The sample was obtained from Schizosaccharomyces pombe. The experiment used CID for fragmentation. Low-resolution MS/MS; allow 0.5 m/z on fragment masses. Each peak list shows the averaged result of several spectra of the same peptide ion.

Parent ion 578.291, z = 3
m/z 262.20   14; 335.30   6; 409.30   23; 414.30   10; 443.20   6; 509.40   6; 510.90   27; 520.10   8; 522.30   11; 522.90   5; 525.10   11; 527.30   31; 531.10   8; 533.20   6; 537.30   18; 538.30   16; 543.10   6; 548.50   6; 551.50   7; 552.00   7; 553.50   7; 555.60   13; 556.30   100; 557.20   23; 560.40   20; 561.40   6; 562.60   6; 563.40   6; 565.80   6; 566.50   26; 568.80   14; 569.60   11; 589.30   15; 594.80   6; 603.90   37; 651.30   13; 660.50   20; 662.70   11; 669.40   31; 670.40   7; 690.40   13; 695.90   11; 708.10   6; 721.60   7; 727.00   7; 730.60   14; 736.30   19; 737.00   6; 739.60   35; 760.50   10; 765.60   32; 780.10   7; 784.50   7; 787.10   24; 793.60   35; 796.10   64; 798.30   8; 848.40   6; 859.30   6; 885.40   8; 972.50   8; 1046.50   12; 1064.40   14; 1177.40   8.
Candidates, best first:
1) AAISAIYSASELFM(+15.99)SR (near certain)
Modifications: oxidation on M14; Intensity explained: 58%; Backbone bonds with an ion: 13 of 15; Taxon: Schizosaccharomyces pombe
What each peak is:
- 556.30: y4
- 796.10: y14++
- 603.90: y10++
- 739.60: y13++
- 669.40: y5
- 527.30: b6
- 787.10: y14-H2O++
- 557.20: y4 13C
- 409.30: y3
- 660.50: y11++
- 736.30: b14++
- 589.30: b12++
- 730.60: y13-H2O++
- 262.20: y2
- 690.40: b7
- 651.30: y5-H2O or y11-H2O++
- 695.90: y12++
- 522.30: y9++
- 414.30: b5
- 798.30: y6
- 885.40: y7
- 780.10: b15++
- 670.40: y5 13C
- 443.20: y7++
- 335.30: y5++
- 594.80: y10-H2O++
- 848.40: b9
- 509.40: b6-H2O